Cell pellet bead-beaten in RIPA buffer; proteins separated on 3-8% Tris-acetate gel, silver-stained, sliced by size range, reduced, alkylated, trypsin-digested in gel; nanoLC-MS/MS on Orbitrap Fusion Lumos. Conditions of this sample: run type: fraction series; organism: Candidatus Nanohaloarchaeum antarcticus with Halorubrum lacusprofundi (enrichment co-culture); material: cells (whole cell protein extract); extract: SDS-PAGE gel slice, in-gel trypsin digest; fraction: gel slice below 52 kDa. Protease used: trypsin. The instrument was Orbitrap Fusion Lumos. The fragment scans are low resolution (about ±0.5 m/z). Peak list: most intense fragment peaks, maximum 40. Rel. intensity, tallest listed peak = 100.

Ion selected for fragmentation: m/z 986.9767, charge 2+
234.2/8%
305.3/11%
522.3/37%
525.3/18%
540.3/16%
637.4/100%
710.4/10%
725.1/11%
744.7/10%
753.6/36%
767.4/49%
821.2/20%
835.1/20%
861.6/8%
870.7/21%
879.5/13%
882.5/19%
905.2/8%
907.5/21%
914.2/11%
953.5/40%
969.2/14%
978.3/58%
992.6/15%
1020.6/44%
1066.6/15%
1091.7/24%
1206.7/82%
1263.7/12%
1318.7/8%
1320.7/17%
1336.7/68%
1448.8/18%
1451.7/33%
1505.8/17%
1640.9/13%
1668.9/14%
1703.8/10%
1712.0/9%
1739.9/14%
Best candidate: LRHDN[Deamidated]GNVIADGGQGYASK
Confidence: 0.98
Modified residues: deamidation on N5
Calculated monoisotopic mass: 1971.9399 Da
Precursor mass error: -0.5 ppm
Share of listed intensity explained: 93%
Backbone bonds with an ion: 14 of 18
Measured neutral mass: 1971.939 Da
Fragment assignments: 234.2 [y2 +SK], 305.3 [y3 +A], 525.3 [y5 +GY], 710.4 [y7 +GQ], 767.4 [y8 +G], 882.5 [y9 +D], 953.5 [y10 +A], 1066.6 [y11 +I], 1336.7 [y14 +GNV], 1451.7 [y15 +N[Deamidated]], 1703.8 [y17 +HD], 522.3 [b4], 637.4 [b5 +N[Deamidated]], 907.5 [b8 +GNV], 1020.6 [b9 +I], 1091.7 [b10 +A], 1206.7 [b11 +D], 1263.7 [b12 +G], 1320.7 [b13 +G], 1448.8 [b14 +Q], 725.1 [b14^2], 1505.8 [b15 +G], 753.6 [b15^2], 1668.9 [b16 +Y], 835.1 [b16^2], 1739.9 [b17 +A], 870.7 [b17^2], 914.2 [b18^2 +S], 1318.7 [y14-H2O], 861.6 [b17-H2O^2], 905.2 [b18-H2O^2], 879.5 [a8], 992.6 [a9], 1640.9 [a16], 978.3 [prec-H2O^2]